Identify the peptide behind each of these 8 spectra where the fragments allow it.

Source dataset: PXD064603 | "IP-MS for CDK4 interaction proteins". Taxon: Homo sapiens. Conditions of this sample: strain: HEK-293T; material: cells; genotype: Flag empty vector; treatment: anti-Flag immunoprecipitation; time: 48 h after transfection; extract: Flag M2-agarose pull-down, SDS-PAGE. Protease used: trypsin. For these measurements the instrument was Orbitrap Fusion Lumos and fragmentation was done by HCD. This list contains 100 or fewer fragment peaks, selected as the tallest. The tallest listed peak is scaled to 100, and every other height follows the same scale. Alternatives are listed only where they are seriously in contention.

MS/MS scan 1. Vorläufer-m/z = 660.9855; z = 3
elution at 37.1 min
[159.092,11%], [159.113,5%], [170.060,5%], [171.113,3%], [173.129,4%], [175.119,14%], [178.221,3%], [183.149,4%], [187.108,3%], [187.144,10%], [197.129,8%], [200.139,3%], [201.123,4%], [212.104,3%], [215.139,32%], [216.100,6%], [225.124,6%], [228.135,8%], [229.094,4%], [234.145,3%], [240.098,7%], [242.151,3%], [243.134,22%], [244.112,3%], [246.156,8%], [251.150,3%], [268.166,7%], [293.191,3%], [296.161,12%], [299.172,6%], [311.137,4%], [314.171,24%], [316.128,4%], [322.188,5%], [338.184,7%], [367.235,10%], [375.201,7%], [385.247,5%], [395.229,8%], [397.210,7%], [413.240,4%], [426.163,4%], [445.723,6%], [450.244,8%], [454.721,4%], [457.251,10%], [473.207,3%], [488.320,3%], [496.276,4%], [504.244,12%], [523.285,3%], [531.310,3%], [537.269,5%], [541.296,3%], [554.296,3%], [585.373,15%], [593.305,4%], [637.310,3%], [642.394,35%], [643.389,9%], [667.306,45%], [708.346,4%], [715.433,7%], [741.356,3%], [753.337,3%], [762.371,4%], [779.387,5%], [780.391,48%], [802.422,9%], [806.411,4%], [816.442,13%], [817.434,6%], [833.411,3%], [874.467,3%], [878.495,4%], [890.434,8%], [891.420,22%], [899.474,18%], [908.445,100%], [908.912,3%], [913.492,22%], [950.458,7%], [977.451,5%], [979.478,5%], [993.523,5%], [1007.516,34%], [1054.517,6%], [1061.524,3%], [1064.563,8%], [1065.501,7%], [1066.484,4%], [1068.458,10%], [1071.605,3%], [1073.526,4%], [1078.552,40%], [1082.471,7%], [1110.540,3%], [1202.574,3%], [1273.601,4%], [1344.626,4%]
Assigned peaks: 175.119: y1; 488.320: y4; 585.373: y5; 293.191: y5²⁺; 642.394: y6; 816.442: y7; 913.492: y8; 457.251: y8²⁺; 1073.526: y9; 537.269: y9²⁺; 1202.574: y10; 1273.601: y11; 1344.626: y12; 741.356: y13²⁺; 833.411: y15²⁺; 316.128: b2; 637.310: b5; 708.346: b6; 779.387: b7; 454.721: b8²⁺; 1068.458: b9; 159.092: immonium W
Top hit: WEALHAAEC[Carbamidomethyl]PC[Propionamide]GPSLIR - 90%
Bond coverage: 12 of 16

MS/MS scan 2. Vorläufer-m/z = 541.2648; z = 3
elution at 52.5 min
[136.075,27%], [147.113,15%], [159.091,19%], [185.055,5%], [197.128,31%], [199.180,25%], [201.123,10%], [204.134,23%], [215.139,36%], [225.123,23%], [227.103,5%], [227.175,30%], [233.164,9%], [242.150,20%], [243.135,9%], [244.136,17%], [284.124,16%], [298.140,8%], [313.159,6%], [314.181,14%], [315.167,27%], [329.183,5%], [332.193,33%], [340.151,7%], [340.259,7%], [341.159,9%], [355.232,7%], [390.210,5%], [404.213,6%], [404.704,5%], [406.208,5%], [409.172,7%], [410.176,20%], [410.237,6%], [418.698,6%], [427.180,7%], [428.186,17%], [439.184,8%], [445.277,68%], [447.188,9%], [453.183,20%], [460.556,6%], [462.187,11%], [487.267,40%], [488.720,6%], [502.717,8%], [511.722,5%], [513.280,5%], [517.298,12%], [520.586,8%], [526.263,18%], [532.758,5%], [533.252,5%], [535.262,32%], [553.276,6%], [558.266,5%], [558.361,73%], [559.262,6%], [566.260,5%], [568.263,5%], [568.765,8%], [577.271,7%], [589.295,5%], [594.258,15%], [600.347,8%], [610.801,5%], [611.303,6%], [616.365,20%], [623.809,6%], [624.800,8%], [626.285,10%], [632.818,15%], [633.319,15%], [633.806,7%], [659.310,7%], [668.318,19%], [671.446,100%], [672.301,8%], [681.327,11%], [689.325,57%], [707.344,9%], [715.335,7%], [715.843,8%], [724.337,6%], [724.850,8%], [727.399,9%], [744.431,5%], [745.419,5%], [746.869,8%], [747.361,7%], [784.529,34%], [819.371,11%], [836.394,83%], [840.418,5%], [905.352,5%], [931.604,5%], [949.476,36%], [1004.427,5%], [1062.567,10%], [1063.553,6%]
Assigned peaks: 147.113: y1; 390.210: y3; 487.267: y4; 244.136: y4²⁺; 600.347: y5; 532.758: y9²⁺; 589.295: y10²⁺; 632.818: y11²⁺; 460.556: y12³⁺; 746.869: y13²⁺; 243.135: b2; 623.809: y11-H2O²⁺; 681.327: y12-H2O²⁺; 225.123: b2-H2O; 340.151: b3-H2O; 427.180: b4-H2O; 905.352: b8-H2O; 1004.427: b9-H2O; 215.139: a2; 535.262: prec-H2O³⁺; 159.091: immonium W; 633.319: y11²⁺ iso1
Top hit: ELDSITPEVLPGWK, carrying a calcium ion in place of two protons (+37.947 Da) at an undetermined site - 90%

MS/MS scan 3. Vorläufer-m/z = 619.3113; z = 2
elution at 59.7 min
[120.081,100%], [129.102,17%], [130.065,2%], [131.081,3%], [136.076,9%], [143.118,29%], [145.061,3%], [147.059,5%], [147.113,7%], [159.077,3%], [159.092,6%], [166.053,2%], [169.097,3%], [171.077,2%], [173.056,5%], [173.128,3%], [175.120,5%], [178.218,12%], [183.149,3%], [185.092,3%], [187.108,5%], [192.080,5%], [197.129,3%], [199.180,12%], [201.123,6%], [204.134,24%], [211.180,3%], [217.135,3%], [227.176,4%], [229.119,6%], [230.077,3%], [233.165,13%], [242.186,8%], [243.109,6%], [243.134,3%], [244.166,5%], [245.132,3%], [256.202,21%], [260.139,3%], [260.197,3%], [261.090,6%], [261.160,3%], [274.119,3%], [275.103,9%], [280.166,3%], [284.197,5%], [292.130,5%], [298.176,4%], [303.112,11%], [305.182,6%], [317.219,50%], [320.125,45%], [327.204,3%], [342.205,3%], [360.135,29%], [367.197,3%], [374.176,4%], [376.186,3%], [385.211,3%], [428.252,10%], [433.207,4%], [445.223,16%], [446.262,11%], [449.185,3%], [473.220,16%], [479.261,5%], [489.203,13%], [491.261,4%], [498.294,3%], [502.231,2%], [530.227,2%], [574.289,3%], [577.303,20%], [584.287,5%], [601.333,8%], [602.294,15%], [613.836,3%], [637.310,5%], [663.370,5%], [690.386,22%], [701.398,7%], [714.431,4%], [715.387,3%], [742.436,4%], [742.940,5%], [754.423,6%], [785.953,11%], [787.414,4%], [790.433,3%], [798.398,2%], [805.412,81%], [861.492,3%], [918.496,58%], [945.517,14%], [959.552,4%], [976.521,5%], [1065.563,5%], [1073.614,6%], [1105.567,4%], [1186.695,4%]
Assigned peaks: 147.113: y1; 260.197: y2; 446.262: y3; 577.303: y4; 690.386: y5; 805.412: y6; 918.496: y7; 1065.563: y8; 173.056: b2; 320.125: b3; 433.207: b4; 129.102: y1-H2O; 242.186: y2-H2O; 428.252: y3-H2O; 1105.567: y9-NH3; 530.227: b5-H2O; 145.061: a2; 292.130: a3; 201.123: internal-ID-CO; 217.135: internal-LM-CO; 229.119: internal-ID; 233.165: internal-FI-CO; 245.132: internal-LM; 261.160: internal-FI; 376.186: internal-FID; 120.081: immonium F
Top hit: DGFIDLME[Carbamidomethyl]LK - 70%

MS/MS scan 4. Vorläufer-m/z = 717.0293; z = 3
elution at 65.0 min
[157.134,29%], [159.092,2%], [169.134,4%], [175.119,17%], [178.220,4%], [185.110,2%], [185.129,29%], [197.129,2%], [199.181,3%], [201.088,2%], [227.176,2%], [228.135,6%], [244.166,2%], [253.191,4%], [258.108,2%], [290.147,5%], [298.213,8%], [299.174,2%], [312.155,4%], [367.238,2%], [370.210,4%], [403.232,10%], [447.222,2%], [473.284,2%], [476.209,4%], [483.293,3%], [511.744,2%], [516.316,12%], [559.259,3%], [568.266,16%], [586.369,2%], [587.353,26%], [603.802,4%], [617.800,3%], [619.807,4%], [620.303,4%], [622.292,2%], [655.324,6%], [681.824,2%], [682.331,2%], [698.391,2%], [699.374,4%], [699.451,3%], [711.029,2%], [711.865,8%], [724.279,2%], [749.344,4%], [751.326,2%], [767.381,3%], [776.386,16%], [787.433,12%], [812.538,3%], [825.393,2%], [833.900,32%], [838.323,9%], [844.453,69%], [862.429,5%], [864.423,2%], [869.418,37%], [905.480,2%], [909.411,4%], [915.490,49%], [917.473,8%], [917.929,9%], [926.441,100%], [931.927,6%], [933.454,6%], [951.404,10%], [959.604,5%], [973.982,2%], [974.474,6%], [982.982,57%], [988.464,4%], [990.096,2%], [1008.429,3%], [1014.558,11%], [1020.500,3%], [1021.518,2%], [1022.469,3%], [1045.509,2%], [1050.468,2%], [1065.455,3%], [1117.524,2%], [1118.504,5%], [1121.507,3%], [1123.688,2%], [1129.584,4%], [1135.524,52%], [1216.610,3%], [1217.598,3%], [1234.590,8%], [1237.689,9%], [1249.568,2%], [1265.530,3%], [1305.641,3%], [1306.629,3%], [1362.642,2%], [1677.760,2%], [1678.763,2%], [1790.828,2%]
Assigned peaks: 175.119: y1; 290.147: y2; 403.232: y3; 516.316: y4; 587.353: y5; 787.433: y7; 844.453: y8; 915.490: y9; 1014.558: y10; 1129.584: y11; 1216.610: y12; 776.386: y15²⁺; 833.900: y16²⁺; 869.418: y17²⁺; 926.441: y18²⁺; 982.982: y19²⁺; 185.129: b2; 298.213: b3; 483.293: b5; 749.344: b7; 862.429: b8; 1020.500: b10; 1135.524: b11; 1234.590: b12; 1305.641: b13; 1362.642: b14; 698.391: y6-H2O; 699.374: y6-NH3; 767.381: y15-H2O²⁺; 825.393: y16-NH3²⁺; 917.929: y18-NH3²⁺; 973.982: y19-H2O²⁺; 974.474: y19-NH3²⁺; 1117.524: b11-H2O; 1118.504: b11-NH3; 157.134: a2; 711.029: prec-H2O³⁺; 199.181: internal-LI-CO; 201.088: internal-AE; 227.176: internal-LI; 228.135: internal-IN; 258.108: internal-GAE; 299.174: internal-INA
Top hit: ALINADELASDVAGAEALLDR plus a sodium ion in place of a proton (+21.982 Da), site not determined - 90%

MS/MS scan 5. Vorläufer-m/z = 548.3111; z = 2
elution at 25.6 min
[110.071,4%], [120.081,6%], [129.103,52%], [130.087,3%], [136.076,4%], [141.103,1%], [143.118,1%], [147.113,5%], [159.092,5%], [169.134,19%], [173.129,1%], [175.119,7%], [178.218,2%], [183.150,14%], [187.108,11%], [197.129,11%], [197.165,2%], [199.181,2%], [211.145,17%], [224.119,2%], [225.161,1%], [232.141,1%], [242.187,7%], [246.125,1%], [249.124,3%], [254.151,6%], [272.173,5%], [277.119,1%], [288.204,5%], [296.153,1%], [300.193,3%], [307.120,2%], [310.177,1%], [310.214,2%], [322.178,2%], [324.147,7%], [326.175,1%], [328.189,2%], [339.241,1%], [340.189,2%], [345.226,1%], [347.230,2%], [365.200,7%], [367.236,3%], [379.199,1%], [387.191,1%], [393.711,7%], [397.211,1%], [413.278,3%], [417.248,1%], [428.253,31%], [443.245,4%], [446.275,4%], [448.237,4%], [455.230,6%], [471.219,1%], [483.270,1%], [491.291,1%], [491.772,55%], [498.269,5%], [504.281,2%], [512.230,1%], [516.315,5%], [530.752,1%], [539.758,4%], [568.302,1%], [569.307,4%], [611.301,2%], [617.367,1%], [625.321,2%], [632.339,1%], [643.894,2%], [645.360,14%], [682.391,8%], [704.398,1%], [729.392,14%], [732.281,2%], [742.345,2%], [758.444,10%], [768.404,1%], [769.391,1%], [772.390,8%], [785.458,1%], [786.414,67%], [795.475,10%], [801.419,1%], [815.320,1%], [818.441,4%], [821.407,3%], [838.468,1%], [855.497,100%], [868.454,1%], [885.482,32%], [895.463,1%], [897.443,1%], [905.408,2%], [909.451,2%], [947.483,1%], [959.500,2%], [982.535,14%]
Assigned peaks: 175.119: y1; 232.141: y2; 345.226: y3; 446.275: y4; 632.339: y5; 729.392: y6; 365.200: y6²⁺; 786.414: y7; 393.711: y7²⁺; 885.482: y8; 443.245: y8²⁺; 982.535: y9; 491.772: y9²⁺; 211.145: b2; 310.214: b3; 367.236: b4; 768.404: y7-H2O; 769.391: y7-NH3; 868.454: y8-NH3; 183.150: a2; 339.241: a4; 254.151: internal-PVG
Top hit: IPVGPE[Carbamidomethyl]TLGR - 75%

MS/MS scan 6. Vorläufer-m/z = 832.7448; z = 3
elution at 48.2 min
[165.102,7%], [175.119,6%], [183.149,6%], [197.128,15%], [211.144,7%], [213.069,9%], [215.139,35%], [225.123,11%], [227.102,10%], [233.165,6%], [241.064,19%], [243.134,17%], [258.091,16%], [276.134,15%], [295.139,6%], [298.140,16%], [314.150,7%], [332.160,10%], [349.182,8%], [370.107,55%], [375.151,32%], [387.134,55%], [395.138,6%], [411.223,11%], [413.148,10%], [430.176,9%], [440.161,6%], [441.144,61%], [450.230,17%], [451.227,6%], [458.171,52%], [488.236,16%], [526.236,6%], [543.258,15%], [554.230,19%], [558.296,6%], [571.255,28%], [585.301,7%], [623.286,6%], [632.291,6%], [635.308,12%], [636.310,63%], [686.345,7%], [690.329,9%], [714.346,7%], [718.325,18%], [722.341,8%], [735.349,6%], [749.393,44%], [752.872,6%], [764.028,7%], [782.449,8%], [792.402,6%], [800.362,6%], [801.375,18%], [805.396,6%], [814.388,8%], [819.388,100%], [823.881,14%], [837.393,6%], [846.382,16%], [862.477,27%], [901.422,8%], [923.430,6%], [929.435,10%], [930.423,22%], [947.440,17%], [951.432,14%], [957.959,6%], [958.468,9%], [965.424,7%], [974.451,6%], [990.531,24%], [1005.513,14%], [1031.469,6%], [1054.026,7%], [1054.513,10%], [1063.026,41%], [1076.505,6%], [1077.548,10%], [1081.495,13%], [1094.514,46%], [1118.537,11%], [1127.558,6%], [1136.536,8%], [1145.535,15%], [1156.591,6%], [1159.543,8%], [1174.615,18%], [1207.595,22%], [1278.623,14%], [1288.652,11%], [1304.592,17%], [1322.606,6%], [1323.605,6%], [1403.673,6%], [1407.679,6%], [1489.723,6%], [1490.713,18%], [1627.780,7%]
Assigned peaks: 175.119: y1; 349.182: y3; 450.230: y4; 636.310: y5; 749.393: y6; 862.477: y7; 990.531: y8; 1174.615: y10; 1288.652: y11; 1403.673: y12; 1490.713: y13; 1627.780: y14; 814.388: y14²⁺; 901.422: y15²⁺; 957.959: y16²⁺; 1063.026: y18²⁺; 1127.558: y19²⁺; 243.134: b2; 1322.606: b11; 332.160: y3-NH3; 805.396: y14-H2O²⁺; 1054.026: y18-H2O²⁺; 1054.513: y18-NH3²⁺; 1118.537: y19-H2O²⁺; 225.123: b2-H2O; 1304.592: b11-H2O; 215.139: a2; 958.468: y16²⁺ iso1; 1323.605: b11 iso1
Top hit: ELEPLLC[Propionamide]HSDNPSQLIWTSSR - 90%
Bond coverage: 16 of 20

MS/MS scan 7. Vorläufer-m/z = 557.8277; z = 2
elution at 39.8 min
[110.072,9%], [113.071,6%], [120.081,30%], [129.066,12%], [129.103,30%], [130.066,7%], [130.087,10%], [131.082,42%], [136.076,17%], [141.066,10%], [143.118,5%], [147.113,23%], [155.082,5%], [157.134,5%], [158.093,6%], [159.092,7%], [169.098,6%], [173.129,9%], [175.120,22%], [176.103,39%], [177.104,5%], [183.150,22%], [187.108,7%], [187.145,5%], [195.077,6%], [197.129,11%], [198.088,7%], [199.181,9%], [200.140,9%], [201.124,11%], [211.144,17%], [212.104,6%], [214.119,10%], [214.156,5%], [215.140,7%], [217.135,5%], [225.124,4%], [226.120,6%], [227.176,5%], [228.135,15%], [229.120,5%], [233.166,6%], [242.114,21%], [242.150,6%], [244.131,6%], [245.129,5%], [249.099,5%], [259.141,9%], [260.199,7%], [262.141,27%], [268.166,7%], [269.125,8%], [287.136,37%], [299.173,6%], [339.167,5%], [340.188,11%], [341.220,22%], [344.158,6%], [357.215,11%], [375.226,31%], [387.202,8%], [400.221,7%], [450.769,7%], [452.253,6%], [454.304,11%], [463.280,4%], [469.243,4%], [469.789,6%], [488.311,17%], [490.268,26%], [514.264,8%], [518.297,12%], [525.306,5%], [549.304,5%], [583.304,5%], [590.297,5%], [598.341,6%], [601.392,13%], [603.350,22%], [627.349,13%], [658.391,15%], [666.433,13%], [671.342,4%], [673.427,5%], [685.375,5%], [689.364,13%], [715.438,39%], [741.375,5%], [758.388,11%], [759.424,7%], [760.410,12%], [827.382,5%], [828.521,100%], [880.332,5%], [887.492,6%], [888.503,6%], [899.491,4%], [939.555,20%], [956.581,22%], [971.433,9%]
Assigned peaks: 147.113: y1; 262.141: y2; 375.226: y3; 488.311: y4; 601.392: y5; 715.438: y6; 828.521: y7; 956.581: y8; 287.136: b2; 400.221: b3; 514.264: b4; 627.349: b5; 129.103: y1-H2O; 130.087: y1-NH3; 244.131: y2-H2O; 357.215: y3-H2O; 939.555: y8-NH3; 469.789: y8-H2O²⁺; 269.125: b2-H2O; 131.082: a1; 259.141: a2; 341.220: internal-LNL; 454.304: internal-LNLL
Top hit: [Carbamidomethyl]-TQLNLLLDK - 90%
Bond coverage: 8 of 8

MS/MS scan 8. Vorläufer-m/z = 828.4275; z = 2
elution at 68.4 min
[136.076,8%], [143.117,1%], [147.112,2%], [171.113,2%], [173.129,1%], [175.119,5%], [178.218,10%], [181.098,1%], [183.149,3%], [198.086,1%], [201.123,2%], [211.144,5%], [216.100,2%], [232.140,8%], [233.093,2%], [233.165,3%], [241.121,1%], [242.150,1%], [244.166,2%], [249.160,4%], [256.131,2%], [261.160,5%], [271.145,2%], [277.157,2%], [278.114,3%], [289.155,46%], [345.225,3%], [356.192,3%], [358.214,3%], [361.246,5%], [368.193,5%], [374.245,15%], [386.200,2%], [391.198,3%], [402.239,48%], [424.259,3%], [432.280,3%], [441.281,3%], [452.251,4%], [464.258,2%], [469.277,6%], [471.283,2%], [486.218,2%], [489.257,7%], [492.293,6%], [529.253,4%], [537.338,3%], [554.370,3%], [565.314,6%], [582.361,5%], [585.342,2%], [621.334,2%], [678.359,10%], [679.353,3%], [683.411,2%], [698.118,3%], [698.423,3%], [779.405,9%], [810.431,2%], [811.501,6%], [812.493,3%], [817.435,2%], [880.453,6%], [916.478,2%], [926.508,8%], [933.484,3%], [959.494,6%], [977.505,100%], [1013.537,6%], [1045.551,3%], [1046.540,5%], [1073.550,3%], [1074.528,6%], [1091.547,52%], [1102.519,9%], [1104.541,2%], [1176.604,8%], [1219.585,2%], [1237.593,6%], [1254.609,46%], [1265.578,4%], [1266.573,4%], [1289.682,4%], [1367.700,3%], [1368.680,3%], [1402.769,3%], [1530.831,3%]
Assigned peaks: 175.119: y1; 232.140: y2; 345.225: y3; 492.293: y4; 621.334: y5; 678.359: y6; 779.405: y7; 880.453: y8; 977.505: y9; 489.257: y9²⁺; 1091.547: y10; 1254.609: y11; 1367.700: y12; 289.155: b2; 402.239: b3; 959.494: y9-H2O; 1074.528: y10-NH3; 1237.593: y11-NH3; 271.145: b2-H2O; 261.160: a2; 374.245: a3; 143.117: internal-LG-CO; 171.113: internal-LG; 249.160: internal-IY-CO; 277.157: internal-IY; 278.114: internal-YN; 391.198: internal-IYN; 486.218: internal-PTTGE; 136.076: immonium Y
Top hit: [Formyl]-LFIYNPTTGEFLGR - 85%
Bond coverage: 12 of 13